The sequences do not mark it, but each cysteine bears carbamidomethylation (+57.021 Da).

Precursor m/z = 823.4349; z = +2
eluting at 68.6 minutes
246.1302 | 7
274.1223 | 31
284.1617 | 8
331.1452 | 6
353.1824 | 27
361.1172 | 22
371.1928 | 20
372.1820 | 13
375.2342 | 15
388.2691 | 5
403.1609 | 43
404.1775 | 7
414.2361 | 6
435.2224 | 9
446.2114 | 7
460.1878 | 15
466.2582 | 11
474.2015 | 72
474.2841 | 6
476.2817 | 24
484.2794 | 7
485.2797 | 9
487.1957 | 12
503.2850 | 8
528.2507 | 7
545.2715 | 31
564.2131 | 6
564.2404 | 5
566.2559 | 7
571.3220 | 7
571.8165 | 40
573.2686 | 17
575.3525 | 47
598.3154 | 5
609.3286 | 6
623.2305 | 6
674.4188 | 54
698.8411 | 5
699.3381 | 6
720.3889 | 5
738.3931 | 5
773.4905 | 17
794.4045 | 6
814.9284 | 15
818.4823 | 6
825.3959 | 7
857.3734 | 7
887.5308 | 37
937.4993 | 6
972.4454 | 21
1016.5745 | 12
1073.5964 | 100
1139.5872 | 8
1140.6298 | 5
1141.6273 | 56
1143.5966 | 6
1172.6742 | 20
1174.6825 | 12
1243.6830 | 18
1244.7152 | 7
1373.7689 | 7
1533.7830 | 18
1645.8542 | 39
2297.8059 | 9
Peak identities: y3+ +SIR at 375.23 | y4+ +T at 476.28 | y5+ +V at 575.35 | y6+ +V at 674.42 | y7+ +V at 773.49 | y8+ +N at 887.53 | y9+ +E at 1016.57 | y10+ +G at 1073.60 | y11+ +V at 1172.67 | b2+ +LC at 274.12 | b3+ +E at 403.16 | b4+ +A at 474.20 | b5+ +V at 573.27 | b9+ at 972.45 | a2+ at 246.13 | a5+ at 545.27 | precursor-NH3++ at 814.93 | precursor+ at 1645.85 | int CEA at 361.12 | int CEAV at 460.19
Sequence: LCEAVGENVVVTSIR - 99%
Theoretical neutral mass: 1644.8505 Da
Intensity explained: 59%
Bond coverage: 11 of 14
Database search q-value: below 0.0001
Protein: Aspartate--tRNA ligase, mitochondrial (msd1, O94242)
Protein positions: 351-365
Observed mass: 1644.855 Da
Order not fixed by the main ion series: L1-C2, S13-R15

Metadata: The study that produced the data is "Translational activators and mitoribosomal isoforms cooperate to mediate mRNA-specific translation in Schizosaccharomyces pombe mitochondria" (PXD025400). The analysed material came from Schizosaccharomyces pombe 927. Anti-cMyc immunoprecipitation from mitochondria (Mg2+), short SDS-PAGE migration, Coomassie staining, in-gel trypsin digestion; nanoElute C18 Aurora column 100 min gradient, timsTOF Pro PASEF DDA, m/z 100-1700. Experimental condition: material: mitochondria; extract: anti-cMyc immunoprecipitate. Digest: trypsin. Measured on timsTOF Pro.